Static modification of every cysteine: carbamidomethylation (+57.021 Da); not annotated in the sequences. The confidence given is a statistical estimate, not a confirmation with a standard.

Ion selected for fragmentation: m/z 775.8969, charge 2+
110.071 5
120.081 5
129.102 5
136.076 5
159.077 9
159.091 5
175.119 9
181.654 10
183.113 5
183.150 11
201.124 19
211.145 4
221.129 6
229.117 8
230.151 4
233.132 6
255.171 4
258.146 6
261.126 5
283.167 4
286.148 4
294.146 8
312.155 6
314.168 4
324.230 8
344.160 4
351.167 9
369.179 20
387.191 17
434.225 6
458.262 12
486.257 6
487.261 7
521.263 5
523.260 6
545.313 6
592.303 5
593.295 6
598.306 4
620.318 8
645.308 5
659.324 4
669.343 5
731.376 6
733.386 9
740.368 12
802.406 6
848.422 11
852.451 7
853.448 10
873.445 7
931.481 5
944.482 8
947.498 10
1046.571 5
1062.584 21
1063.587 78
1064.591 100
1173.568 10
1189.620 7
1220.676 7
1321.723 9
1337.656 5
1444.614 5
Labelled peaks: 120.081 = Imm-F | 175.119 = y1 | 233.132 = a2 | 261.126 = b2 | 344.160 = b3-H2O | 523.260 = y5 | 620.318 = y6 | 733.386 = y7 | 848.422 = y8 | 931.481 = b8 | 947.498 = y9 | 1189.620 = y11
Putative peptide: M[Oxidation]LTELVDLPGGSFR
Reliability: 90%
Mods: oxidation on M1 | Intensity explained: 13% | Bonds covered: 8 of 13 | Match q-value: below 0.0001 | Source protein: Formylglycine-generating enzyme (Rv0712, I6Y8I5) | Protein positions: 1-14 | Species: Mycobacterium tuberculosis
Probable co-eluting peptide: EVTGVPILFASTGEK/2 at m/z 774.42, with 229.117 = b2 | 434.225 = y4 | 486.257 = b5 | 852.451 = y8 | 1062.584 = y10

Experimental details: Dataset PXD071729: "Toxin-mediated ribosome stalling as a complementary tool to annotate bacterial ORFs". Organism: Mycobacterium tuberculosis H37Rv. Digestion of the proteins employed trypsin. Source instrument: Orbitrap Eclipse.